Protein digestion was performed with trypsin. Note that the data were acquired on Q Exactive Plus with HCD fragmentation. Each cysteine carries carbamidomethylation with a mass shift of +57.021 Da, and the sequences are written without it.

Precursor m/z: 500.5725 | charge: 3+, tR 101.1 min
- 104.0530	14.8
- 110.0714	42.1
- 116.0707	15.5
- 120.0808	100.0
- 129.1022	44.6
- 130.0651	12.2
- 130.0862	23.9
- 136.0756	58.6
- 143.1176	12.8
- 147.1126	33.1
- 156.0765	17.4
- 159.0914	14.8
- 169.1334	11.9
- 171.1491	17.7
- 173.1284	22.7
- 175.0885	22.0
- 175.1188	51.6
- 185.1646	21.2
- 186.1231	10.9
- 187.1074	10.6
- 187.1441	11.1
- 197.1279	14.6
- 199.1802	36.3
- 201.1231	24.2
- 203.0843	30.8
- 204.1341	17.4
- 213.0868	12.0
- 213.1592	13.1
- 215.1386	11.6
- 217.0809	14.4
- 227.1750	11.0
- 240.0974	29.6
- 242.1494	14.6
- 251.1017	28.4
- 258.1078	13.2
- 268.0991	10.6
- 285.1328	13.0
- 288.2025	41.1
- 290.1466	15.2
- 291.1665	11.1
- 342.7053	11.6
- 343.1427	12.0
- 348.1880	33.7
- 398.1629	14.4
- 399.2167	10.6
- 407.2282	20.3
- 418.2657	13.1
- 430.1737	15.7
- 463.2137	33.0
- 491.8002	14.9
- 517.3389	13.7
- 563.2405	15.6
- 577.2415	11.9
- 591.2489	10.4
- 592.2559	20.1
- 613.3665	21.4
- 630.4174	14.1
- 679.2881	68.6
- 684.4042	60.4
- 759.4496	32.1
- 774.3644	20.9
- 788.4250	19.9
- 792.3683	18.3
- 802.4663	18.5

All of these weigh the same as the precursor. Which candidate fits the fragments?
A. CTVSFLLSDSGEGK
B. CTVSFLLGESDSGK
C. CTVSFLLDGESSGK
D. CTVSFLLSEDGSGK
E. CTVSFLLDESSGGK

Candidate D. b and y ions with a match: 5 for A, 5 for B, 5 for C, 8 for D and 5 for E.

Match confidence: 0.99
Interpreted peaks: 120.0808 imm. F; 679.2881 y7; 129.1022 y1-H2O; 348.1880 y4; 147.1126 y1; 463.2137 y5; 130.0862 y1-NH3; 774.3644 y8-H2O; 592.2559 y6; 792.3683 y8; 204.1341 y2; 430.1737 b4-H2O; 343.1427 b3-H2O; 577.2415 b5-H2O; 291.1665 y3; 186.1231 y2-H2O; 187.1074 y2-NH3